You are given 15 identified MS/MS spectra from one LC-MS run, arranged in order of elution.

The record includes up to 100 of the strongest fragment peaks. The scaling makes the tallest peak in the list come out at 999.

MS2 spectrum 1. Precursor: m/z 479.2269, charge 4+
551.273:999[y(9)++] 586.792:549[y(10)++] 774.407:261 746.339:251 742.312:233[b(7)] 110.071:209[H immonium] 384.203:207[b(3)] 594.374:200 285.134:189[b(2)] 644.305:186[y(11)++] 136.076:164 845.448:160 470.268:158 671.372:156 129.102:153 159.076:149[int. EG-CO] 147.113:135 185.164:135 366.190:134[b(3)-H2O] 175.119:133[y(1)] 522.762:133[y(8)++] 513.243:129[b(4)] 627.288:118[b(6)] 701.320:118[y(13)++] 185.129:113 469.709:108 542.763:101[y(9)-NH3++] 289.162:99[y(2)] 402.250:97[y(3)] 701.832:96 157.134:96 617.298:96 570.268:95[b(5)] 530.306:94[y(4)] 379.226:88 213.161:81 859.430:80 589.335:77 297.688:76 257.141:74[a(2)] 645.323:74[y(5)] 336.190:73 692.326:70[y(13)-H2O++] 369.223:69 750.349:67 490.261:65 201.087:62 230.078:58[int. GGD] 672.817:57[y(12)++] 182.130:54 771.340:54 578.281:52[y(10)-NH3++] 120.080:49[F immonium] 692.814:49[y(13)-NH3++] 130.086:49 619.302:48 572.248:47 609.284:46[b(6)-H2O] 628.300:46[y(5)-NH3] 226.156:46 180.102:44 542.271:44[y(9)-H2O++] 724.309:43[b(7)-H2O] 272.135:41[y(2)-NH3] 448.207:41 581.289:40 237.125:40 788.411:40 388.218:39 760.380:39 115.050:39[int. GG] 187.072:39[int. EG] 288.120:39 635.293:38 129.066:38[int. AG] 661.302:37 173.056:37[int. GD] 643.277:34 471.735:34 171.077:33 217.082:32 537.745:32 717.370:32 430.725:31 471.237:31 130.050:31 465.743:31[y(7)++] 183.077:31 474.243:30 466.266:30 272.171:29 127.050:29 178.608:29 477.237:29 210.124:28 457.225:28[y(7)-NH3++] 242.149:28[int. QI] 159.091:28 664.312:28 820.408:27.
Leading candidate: HFVEGGDAGNREDQINR
Probability: 0.99

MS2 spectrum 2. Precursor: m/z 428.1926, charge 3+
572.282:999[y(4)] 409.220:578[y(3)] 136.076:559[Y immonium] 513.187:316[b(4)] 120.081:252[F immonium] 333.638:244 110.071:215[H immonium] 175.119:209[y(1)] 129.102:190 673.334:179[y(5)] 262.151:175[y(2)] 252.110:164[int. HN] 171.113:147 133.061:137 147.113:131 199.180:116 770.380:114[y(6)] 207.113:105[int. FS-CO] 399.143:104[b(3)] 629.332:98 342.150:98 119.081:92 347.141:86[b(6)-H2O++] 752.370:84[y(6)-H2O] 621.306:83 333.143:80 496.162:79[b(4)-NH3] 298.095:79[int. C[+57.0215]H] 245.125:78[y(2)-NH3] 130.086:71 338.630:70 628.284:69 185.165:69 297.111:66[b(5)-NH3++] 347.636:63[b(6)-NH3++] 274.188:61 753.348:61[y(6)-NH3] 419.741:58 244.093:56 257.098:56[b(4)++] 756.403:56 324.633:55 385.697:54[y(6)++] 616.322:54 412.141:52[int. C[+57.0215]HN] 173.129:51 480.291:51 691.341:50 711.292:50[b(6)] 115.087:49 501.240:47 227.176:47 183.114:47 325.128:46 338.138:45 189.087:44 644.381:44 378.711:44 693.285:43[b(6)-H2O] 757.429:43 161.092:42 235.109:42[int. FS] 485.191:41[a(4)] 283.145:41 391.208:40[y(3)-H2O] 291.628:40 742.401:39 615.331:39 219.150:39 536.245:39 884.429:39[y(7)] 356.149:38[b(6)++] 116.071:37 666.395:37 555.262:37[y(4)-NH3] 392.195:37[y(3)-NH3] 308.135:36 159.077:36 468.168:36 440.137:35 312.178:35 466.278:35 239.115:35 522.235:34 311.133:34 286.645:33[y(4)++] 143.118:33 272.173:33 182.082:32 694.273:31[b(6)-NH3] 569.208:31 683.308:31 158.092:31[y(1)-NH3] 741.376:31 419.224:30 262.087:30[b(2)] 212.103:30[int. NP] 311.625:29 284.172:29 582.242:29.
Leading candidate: TC[+57.0215]HNPTYFSR
Probability: 0.99

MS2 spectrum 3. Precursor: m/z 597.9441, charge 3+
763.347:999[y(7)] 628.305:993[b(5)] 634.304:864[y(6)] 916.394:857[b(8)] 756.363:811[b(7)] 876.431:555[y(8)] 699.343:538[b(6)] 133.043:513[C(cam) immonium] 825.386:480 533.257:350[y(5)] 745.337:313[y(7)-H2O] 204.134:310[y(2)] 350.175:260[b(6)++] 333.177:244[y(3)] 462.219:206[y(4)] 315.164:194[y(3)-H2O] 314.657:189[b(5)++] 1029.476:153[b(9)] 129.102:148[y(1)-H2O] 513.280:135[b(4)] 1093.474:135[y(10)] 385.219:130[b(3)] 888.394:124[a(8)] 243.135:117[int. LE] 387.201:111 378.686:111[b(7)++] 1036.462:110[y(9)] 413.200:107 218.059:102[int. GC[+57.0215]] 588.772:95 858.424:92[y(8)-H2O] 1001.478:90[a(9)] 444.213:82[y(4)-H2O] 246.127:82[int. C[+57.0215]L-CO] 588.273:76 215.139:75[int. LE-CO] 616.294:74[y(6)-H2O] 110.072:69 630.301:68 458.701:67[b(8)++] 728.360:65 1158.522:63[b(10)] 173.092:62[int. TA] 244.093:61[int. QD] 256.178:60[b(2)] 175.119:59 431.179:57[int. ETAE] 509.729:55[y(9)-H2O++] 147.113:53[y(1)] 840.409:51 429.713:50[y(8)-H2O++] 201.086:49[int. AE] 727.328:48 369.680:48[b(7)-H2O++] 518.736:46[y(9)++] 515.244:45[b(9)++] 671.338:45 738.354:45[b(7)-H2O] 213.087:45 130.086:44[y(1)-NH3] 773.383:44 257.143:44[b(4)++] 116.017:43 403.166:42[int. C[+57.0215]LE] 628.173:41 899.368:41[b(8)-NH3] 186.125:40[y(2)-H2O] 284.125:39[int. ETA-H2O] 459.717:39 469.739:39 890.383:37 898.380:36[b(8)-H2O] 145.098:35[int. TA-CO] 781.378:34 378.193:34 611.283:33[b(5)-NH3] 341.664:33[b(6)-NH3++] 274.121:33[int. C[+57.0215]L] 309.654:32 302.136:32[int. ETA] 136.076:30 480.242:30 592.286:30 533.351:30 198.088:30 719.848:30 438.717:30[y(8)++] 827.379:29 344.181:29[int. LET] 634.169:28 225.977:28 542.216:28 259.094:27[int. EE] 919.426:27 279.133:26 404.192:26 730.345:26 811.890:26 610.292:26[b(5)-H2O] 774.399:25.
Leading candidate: RVEQDAGC[+57.0215]LETAEEGK
Probability: 0.99

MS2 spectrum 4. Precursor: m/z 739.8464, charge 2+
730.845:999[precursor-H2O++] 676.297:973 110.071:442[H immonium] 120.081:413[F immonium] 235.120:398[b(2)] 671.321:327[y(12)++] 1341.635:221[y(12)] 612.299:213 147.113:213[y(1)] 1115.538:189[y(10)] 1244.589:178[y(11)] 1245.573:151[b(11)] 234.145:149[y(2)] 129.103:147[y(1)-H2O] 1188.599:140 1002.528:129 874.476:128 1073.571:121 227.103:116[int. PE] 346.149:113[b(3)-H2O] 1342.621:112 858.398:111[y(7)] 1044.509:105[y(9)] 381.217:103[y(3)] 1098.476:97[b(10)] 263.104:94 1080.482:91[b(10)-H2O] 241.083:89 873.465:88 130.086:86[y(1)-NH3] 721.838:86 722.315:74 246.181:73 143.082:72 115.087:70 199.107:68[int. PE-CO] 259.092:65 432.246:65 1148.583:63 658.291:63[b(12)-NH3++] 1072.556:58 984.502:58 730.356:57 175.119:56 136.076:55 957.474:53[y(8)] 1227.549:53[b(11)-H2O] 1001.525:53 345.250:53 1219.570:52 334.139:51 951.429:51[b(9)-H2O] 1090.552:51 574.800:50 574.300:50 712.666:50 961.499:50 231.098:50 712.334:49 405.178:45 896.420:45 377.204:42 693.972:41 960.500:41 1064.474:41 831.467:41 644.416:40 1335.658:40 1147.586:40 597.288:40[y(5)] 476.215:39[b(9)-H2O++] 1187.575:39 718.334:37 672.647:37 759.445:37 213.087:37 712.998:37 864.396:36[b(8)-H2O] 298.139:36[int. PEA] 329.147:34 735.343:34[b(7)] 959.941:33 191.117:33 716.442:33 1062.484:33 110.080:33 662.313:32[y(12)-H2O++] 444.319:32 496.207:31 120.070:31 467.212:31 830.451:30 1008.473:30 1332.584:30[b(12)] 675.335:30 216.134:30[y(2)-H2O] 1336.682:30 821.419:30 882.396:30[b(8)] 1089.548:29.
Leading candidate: HPEASVNFSEFSK
Probability: 0.99

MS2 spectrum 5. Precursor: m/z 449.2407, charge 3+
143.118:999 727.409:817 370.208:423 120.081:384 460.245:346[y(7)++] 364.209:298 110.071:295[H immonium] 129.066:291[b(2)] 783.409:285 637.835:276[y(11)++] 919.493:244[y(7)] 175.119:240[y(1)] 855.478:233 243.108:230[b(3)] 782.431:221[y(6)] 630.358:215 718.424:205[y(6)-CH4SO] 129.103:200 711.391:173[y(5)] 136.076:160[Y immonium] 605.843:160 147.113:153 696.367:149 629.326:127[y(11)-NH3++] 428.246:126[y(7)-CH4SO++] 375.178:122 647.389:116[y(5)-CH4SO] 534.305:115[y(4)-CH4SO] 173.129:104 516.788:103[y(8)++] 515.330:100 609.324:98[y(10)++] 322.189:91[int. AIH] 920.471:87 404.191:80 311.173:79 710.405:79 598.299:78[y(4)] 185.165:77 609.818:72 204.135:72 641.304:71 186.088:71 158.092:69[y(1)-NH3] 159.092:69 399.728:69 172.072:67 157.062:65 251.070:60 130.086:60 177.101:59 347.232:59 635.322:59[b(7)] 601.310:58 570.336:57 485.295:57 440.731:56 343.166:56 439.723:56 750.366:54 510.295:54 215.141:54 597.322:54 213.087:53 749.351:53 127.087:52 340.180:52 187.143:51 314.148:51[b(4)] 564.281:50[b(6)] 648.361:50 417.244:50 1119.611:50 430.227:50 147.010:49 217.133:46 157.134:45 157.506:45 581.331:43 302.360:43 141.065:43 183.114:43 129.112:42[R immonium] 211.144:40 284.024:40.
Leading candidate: AGNAIHAIM[+15.9949]LYR
Probability: 0.99

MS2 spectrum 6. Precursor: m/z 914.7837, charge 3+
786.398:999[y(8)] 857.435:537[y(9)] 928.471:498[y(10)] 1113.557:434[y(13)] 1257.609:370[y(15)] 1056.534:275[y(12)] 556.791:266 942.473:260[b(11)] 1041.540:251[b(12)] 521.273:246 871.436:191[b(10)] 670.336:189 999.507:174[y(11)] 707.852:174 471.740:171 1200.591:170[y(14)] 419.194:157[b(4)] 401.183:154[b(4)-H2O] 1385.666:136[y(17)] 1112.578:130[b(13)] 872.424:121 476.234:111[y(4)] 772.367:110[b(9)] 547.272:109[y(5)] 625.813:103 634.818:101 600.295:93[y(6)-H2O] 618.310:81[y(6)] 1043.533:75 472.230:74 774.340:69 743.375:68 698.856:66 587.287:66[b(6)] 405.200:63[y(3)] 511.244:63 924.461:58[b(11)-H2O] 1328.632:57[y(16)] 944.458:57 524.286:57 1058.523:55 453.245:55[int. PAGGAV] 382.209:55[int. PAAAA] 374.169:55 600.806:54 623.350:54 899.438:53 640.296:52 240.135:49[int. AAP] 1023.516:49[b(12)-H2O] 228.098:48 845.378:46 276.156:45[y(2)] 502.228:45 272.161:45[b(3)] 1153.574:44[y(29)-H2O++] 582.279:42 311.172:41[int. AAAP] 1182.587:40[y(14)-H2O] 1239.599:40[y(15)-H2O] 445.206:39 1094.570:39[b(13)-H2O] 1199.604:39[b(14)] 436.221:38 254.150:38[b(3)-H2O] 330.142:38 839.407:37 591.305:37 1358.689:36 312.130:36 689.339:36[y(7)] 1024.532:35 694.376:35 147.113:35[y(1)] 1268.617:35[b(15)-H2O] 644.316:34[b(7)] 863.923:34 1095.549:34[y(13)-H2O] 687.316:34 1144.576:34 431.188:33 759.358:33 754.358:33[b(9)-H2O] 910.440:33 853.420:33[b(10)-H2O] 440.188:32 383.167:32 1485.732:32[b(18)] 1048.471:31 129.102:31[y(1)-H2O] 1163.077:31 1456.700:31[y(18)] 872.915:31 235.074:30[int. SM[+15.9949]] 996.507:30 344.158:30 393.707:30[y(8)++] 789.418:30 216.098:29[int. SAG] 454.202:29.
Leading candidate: LASM[+15.9949]PAGGAVAVASSAGAGSGGAAAPAAAAEEK
Probability: 0.99

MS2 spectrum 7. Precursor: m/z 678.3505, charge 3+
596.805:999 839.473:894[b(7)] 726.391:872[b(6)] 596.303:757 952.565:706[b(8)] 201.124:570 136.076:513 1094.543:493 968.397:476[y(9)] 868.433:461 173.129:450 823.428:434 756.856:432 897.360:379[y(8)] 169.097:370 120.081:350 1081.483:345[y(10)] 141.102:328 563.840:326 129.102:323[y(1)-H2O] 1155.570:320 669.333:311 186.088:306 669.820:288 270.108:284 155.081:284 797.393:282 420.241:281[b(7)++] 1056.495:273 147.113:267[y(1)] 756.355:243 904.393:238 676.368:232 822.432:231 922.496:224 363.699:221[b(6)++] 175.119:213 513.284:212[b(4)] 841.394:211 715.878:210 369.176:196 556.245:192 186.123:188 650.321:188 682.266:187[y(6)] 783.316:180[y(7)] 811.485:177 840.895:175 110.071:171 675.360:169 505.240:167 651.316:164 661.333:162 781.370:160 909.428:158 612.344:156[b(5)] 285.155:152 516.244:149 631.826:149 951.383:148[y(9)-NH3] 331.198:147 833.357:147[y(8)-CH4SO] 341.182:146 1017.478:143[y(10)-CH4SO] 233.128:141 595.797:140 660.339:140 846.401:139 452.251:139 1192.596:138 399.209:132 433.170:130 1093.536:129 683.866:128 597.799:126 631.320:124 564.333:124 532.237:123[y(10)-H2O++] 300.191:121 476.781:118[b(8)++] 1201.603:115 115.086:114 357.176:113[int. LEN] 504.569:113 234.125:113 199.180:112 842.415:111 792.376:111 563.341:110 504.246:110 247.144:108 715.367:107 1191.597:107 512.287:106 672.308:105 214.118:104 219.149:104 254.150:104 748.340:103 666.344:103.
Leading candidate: RLENVNILIANTGM[+15.9949]DTDK
Probability: 0.99

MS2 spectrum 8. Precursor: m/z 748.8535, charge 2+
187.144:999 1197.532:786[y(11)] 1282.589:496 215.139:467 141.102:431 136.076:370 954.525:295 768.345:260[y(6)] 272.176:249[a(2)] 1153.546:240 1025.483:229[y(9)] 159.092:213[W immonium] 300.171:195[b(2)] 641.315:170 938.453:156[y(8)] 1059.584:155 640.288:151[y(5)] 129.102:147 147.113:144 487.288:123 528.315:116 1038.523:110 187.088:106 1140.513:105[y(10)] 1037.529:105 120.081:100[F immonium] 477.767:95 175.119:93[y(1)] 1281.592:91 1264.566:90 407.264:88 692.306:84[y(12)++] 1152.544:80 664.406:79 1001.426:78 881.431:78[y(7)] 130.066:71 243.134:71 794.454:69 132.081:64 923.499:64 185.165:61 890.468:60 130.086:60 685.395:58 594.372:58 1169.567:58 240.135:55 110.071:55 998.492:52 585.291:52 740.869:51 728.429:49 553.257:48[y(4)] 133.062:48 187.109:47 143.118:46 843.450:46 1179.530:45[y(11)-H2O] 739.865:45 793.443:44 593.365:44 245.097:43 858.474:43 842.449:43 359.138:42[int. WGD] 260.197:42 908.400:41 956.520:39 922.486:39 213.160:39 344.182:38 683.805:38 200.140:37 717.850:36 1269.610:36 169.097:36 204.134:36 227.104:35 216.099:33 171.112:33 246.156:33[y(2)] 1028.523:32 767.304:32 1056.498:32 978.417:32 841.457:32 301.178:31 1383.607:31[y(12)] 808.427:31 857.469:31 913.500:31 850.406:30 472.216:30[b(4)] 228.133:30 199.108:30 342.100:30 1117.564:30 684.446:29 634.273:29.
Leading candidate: LWGDSGIQSC[+57.0215]FAR
Probability: 0.99
Probably co-isolated: TLEDDEEASVFLK/2 at m/z 748.36, with 147.113 [y(1)], 215.139 [b(2)], 260.197 [y(2)], 344.182 [b(3)], 407.264 [y(3)], 593.365 [y(5)], 664.406 [y(6)], 793.443 [y(7)], 922.486 [y(8)], 1152.544 [y(10)], 1281.592 [y(11)]

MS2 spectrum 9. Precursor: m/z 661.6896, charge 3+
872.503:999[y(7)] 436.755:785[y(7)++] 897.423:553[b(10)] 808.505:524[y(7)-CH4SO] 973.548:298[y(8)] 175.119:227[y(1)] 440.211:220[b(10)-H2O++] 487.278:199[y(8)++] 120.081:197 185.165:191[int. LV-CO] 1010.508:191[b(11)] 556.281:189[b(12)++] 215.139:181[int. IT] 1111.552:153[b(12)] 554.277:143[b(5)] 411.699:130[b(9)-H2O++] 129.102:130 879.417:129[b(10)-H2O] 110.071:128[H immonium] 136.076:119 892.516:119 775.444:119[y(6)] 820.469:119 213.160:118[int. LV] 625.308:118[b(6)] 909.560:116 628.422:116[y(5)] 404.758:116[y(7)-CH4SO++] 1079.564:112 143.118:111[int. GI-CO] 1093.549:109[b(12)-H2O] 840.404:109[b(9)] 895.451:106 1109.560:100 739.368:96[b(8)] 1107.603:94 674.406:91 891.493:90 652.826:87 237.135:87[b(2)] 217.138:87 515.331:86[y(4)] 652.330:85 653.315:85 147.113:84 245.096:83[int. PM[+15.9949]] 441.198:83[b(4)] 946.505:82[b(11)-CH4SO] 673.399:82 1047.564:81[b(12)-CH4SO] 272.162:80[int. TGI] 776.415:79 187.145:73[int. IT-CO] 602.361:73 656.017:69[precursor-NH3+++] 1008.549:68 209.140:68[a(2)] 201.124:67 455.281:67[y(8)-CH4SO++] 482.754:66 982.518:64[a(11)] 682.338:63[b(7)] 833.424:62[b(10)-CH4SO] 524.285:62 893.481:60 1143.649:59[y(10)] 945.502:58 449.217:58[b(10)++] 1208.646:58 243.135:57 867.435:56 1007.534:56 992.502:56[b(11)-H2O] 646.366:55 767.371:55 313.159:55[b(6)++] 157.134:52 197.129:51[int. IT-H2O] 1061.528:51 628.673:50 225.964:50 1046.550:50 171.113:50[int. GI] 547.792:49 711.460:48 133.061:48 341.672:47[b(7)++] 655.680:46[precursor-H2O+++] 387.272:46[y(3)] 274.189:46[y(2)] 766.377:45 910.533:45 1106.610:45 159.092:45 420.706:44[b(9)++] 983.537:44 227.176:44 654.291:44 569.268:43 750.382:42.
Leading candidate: HVGM[+15.9949]IAGGTGITPM[+15.9949]LQLVR
Probability: 0.99

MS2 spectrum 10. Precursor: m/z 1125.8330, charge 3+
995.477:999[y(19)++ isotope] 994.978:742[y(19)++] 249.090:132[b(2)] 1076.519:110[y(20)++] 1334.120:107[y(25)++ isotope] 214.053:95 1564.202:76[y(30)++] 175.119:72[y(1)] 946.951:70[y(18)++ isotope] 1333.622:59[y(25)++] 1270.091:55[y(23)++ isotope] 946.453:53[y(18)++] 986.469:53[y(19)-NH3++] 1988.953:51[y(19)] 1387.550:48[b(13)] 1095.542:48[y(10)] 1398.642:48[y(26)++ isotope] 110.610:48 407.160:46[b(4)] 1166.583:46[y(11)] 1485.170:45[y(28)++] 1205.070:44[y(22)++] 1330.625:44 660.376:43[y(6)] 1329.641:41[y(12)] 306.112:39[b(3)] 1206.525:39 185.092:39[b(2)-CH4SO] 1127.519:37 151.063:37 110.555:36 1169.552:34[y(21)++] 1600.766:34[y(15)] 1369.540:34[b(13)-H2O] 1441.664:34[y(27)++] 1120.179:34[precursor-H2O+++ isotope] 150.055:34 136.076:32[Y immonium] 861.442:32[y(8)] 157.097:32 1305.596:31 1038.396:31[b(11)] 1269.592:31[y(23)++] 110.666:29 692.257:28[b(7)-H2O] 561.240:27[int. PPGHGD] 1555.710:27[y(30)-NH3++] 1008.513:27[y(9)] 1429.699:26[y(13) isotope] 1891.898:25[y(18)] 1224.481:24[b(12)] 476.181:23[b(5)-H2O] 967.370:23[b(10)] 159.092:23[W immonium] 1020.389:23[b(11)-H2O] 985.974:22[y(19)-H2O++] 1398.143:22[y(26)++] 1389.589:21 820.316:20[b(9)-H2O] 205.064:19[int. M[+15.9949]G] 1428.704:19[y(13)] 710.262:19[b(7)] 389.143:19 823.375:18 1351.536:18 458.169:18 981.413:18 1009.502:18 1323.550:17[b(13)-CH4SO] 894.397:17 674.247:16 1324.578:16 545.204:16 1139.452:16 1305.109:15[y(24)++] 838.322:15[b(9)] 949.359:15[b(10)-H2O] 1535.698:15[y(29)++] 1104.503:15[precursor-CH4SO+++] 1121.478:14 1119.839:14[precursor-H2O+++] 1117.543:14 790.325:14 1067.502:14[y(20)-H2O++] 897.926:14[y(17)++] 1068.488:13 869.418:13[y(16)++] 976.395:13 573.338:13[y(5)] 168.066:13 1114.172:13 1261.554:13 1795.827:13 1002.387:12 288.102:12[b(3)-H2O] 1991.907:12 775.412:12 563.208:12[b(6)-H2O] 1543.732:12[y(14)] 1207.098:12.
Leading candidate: TM[+15.9949]GTSSEGAEAWYPPGHGDVYASFSNSGLLDR
Probability: 0.99

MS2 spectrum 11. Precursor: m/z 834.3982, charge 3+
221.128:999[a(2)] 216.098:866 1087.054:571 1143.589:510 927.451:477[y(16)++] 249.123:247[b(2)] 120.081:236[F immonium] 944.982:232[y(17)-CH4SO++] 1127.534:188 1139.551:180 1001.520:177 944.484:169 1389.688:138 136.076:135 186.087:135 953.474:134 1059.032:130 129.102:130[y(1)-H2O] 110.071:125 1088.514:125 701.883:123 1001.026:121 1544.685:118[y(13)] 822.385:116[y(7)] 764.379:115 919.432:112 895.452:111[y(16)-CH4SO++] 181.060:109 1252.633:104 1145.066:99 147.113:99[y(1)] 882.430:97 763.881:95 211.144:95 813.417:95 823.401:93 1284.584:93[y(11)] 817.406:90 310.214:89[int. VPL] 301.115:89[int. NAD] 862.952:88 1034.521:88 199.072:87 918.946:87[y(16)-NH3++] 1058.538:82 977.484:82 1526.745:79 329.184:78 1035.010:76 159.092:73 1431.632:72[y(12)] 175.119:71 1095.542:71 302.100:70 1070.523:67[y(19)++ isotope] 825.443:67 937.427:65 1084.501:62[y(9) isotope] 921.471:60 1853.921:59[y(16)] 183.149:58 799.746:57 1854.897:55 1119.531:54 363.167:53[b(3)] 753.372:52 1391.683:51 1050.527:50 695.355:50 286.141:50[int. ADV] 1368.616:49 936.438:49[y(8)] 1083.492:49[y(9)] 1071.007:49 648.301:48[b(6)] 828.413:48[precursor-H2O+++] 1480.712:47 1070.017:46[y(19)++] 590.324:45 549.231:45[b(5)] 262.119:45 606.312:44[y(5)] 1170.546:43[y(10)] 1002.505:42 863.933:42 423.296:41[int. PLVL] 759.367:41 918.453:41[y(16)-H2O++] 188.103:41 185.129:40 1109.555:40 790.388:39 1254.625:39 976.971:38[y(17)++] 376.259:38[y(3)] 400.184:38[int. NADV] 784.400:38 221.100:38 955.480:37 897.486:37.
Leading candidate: TFNADVPLVLM[+15.9949]NSFNTDDDTKK
Probability: 0.99

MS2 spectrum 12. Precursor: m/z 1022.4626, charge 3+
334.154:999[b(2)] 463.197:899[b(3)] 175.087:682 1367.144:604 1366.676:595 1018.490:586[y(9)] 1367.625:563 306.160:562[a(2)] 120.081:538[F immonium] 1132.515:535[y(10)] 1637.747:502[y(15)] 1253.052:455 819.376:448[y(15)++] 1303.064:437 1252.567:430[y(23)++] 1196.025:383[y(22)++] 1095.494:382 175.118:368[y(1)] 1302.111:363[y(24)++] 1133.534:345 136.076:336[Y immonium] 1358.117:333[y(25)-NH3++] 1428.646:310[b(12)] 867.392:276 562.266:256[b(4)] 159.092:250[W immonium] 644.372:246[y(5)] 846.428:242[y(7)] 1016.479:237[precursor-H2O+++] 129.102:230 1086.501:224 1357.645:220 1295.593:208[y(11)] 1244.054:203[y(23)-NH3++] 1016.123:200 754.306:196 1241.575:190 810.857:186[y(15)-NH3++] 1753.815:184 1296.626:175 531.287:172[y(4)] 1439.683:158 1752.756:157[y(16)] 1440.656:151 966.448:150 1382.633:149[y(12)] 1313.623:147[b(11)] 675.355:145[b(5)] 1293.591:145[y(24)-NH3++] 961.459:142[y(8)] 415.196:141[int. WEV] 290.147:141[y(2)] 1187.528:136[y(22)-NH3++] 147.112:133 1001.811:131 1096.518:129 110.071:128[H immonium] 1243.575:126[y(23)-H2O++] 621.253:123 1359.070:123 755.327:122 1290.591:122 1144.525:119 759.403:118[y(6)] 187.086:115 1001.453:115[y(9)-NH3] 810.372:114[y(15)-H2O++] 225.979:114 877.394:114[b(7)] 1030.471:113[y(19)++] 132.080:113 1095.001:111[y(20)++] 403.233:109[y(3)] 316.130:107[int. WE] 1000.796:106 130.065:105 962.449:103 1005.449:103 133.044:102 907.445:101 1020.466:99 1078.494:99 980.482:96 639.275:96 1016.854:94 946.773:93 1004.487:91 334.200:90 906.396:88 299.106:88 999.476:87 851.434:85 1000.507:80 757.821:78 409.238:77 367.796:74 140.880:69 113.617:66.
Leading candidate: FWEVISDEHGIDPTGSYNGDSDLQLDR
Probability: 0.99

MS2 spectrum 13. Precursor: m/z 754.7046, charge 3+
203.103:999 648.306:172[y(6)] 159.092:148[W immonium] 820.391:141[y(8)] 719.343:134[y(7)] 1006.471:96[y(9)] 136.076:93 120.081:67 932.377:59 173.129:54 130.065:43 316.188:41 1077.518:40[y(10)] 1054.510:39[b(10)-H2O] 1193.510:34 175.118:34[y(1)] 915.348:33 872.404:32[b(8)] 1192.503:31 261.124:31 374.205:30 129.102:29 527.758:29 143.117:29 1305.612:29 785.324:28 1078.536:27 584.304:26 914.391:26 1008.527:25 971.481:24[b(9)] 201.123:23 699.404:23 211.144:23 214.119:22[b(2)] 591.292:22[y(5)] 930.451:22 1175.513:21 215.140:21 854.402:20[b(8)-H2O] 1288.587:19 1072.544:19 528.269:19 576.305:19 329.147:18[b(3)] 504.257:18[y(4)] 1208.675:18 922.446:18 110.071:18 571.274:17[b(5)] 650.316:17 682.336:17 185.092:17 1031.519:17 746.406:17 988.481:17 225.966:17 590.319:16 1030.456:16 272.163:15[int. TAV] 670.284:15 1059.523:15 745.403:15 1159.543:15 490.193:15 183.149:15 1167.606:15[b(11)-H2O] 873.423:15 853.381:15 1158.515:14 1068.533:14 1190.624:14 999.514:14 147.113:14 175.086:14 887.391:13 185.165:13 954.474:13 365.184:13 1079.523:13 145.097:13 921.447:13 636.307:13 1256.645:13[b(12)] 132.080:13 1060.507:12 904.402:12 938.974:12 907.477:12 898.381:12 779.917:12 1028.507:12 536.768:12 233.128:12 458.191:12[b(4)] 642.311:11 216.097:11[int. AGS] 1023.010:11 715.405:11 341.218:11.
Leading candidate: VNDELETAVTLAWTAGSNNTR
Probability: 0.99

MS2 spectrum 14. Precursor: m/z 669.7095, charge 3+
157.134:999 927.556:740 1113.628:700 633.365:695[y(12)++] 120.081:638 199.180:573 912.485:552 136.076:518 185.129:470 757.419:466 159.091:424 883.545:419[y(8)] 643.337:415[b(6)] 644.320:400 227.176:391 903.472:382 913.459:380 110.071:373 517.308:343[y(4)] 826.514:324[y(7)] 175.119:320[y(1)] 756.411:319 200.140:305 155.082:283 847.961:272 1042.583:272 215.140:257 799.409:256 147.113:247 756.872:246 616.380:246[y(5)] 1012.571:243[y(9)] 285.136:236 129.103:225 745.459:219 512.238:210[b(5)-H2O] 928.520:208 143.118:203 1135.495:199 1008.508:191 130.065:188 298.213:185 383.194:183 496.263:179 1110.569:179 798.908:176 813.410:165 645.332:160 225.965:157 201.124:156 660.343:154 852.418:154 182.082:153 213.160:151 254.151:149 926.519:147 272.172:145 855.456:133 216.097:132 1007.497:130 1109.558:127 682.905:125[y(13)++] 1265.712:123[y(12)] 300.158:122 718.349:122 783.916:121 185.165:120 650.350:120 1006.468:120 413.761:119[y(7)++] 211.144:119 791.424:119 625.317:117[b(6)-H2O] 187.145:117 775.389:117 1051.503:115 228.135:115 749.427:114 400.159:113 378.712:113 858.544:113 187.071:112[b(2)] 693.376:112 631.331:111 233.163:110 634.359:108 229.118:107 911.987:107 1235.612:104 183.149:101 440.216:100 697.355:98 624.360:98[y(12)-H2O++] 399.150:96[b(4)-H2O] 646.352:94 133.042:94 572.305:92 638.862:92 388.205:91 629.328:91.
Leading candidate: EGETIIVPGVEGPIVTQIR
Probability: 0.99
Probably co-isolated: FHDFLGSSWGILFSHPR/3 at m/z 668.34, with 272.172 [y(2)], 285.136 [b(2)], 400.159 [b(3)], 496.263 [y(4)], 756.411 [y(6)], 926.519 [y(8)]

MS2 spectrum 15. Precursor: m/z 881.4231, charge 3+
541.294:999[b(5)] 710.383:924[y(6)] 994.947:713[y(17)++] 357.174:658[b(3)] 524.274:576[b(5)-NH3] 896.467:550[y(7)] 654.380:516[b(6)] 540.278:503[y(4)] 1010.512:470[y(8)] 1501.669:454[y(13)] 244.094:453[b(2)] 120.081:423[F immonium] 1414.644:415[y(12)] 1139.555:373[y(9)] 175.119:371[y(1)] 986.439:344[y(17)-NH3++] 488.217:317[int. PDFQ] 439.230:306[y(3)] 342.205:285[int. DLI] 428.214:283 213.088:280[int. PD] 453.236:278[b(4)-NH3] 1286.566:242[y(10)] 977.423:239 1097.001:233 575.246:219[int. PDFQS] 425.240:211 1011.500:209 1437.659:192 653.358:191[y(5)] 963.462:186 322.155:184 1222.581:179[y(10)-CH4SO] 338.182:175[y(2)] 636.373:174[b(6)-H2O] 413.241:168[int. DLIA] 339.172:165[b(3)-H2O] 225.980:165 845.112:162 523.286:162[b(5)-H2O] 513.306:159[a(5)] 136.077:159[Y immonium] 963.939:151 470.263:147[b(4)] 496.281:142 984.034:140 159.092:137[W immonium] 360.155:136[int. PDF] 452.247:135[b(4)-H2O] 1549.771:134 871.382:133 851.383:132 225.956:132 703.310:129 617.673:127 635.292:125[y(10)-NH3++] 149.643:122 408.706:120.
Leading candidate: QDLIAIPDFQSGAM[+15.9949]ENWGLTTYR
Probability: 0.99

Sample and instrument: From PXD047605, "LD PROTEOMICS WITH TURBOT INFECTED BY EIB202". The sample was obtained from Scophthalmus maximus. Sample conditions: material: liver lipid droplets; time: 48 hours post-injection; treatment: PBS injection (control). Protease for the digest: trypsin. Instrument and fragmentation method: Q Exactive HF, HCD.